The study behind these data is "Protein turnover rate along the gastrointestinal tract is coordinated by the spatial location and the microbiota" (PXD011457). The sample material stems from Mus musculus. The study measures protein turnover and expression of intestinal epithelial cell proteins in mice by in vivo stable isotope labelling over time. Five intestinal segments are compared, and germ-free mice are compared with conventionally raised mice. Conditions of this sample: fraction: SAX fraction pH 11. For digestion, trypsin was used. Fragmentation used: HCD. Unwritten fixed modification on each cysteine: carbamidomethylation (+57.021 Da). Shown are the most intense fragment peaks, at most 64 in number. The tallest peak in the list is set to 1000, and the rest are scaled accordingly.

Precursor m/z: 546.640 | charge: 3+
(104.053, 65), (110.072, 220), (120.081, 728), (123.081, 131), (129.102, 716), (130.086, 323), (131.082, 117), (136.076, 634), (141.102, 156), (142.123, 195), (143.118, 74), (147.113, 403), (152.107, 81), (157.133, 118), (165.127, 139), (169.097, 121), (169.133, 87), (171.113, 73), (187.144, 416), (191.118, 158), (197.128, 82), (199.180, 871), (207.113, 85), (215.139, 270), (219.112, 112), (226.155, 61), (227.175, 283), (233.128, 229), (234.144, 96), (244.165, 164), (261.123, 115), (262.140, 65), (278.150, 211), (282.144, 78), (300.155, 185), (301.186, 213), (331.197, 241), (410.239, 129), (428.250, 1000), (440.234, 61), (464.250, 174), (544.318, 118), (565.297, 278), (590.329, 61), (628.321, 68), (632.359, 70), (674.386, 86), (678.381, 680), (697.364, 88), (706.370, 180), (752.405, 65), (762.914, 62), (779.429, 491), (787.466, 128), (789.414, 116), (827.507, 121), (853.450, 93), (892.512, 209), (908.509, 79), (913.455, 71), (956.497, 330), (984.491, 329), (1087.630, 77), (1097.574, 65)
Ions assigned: 104.05 = imm(M), 129.10 = y1-H2O, 130.09 = y1-NH3, 147.11 = y1, 199.18 = a2, 227.18 = b2, 234.14 = y2, 282.14 = PPS internal, 331.20 = y3, 410.24 = y4-H2O, 428.25 = y4, 590.33 = y12++, 697.36 = y14-H2O++, 706.37 = y14++, 762.91 = y15++
Proposed peptides:
1. LLMTPRAAPTSAPPSK - highly likely, 90%
Modified residues: none
Chemical formula: C72H124N20O21S
Explained intensity: 34%
Bonds covered: 7 of 15
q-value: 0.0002
Organism: Mus musculus